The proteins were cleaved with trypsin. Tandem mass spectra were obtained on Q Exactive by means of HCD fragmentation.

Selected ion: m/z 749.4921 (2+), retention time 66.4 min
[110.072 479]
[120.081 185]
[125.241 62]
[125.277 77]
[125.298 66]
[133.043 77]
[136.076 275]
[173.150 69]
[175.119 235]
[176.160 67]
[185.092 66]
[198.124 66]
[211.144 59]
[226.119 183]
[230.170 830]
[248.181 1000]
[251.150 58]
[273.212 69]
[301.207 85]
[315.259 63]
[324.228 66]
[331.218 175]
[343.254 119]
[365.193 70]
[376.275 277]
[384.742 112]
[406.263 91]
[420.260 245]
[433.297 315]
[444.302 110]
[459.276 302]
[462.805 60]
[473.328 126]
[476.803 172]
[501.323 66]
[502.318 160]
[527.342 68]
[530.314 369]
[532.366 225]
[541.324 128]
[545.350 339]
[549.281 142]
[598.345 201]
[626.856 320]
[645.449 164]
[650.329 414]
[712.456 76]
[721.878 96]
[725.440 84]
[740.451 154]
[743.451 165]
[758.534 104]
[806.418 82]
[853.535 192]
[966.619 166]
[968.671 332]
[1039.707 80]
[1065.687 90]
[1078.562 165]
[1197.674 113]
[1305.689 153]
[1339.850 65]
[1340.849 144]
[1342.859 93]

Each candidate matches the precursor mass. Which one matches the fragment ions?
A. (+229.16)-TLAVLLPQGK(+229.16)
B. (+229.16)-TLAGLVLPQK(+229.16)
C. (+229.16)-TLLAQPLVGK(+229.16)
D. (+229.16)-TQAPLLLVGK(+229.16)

Option D, (+229.16)-TQAPLLLVGK(+229.16). The b and y ion matches total 5 for A, 3 for B, 9 for C and 14 for D.

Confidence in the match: very strong
Fragment ions: 376.275 (y1); 433.297 (y2); 532.366 (y3); 645.449 (y4); 758.534 (y5); 968.671 (y7); 1039.707 (y8); 331.218 (b1); 459.276 (b2); 530.314 (b3); 740.451 (b5); 853.535 (b6); 966.619 (b7); 1065.687 (b8); 502.318 (a3); 712.456 (a5); 324.228 (int(PLL)); 230.170 (tag ion)